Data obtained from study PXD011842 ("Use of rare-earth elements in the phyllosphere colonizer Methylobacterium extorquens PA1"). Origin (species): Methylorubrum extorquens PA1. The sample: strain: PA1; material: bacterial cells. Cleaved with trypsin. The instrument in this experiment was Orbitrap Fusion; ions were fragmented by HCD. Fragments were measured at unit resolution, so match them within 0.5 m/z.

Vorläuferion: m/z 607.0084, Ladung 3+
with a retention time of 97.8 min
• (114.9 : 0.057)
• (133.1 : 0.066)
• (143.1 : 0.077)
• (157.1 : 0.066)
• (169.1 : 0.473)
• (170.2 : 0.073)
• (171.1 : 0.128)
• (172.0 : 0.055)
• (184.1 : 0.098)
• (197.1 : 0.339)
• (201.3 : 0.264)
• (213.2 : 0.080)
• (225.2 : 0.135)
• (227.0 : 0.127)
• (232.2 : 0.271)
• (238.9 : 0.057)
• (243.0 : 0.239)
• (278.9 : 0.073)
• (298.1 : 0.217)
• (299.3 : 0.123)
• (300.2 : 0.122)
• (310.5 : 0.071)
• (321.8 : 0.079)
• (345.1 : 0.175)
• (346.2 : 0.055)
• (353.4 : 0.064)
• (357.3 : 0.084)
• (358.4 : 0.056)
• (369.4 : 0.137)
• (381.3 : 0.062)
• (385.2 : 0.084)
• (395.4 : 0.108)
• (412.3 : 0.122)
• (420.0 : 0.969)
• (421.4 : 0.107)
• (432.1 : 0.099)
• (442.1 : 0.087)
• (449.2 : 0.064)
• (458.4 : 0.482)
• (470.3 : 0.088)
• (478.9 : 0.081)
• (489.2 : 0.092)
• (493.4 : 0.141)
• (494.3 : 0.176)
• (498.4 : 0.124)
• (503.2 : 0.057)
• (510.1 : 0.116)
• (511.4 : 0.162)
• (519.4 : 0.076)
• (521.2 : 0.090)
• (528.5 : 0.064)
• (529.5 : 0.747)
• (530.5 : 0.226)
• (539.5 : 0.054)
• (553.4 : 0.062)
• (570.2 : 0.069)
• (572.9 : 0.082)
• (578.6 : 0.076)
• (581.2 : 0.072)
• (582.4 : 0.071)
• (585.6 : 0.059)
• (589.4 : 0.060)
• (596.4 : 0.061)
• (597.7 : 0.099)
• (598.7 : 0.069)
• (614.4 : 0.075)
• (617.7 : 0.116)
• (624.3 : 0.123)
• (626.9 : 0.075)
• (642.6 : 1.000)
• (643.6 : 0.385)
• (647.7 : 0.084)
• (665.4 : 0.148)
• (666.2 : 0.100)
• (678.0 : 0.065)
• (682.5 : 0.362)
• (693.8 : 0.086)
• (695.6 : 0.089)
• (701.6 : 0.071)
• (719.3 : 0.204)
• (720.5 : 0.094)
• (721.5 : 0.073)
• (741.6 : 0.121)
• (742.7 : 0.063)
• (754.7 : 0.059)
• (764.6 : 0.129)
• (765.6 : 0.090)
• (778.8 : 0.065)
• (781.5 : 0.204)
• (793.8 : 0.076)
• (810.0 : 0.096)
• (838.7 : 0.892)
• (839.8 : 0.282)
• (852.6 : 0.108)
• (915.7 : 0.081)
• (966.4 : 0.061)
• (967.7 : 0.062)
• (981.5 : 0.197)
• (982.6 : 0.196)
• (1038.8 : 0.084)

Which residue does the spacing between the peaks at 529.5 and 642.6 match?
A gap of 113.1 fits leucine or isoleucine (L/I), residue mass 113.1.

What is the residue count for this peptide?
Its length is 18 residues.

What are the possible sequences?
* AAQNPEAVAEPVLALLGR, high, 99%

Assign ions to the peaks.
b(2) = 143.1, y(2) = 232.2, b(4) = 385.2, y(8)++ = 420.0, y(4) = 458.4, y(5) = 529.5, y(5) isotope = 530.5, b(12)++ = 589.4, y(6) = 642.6, y(6) isotope = 643.6, b(7)-NH3 = 665.4, b(7) = 682.5, y(7) = 741.6, y(7) isotope = 742.7, b(8)-NH3 = 764.6, b(8) = 781.5, y(8) = 838.7, y(8) isotope = 839.8, b(9) = 852.6, y(9) = 967.7, b(10) = 981.5, y(10) = 1038.8

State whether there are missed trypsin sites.
No missed cleavages.

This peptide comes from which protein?
Zinc chelation protein SecC (TK0001_4362, A0A2N9AUE2), residues 23 to 40.